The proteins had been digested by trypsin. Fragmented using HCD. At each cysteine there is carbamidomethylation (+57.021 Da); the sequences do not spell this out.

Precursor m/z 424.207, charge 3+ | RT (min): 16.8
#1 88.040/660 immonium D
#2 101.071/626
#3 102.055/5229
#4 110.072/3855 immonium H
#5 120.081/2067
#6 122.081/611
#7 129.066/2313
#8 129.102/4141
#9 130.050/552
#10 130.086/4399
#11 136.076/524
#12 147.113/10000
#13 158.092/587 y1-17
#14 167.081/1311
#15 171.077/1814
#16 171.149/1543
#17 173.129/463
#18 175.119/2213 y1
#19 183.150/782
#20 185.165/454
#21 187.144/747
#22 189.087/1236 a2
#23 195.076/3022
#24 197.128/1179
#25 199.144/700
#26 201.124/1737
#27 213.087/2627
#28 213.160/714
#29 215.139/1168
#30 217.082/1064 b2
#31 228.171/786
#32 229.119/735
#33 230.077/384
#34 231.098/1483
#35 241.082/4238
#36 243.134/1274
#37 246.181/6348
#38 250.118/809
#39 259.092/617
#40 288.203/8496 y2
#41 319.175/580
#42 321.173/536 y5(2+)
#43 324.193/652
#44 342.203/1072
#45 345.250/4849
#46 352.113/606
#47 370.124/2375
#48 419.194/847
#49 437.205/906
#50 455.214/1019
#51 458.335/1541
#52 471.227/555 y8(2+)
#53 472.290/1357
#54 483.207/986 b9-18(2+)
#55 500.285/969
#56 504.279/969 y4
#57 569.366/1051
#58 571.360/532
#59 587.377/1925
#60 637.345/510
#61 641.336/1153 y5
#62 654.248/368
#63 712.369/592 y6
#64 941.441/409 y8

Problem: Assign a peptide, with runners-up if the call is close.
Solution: TDLDNAHTDIR (prob. 99%)

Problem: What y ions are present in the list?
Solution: y1, y2, y4, y5, y6 and y8.

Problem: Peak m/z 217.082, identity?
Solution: The ion at m/z 217.082 is b2, corresponding to the first 2 residues (TD), charge 1+.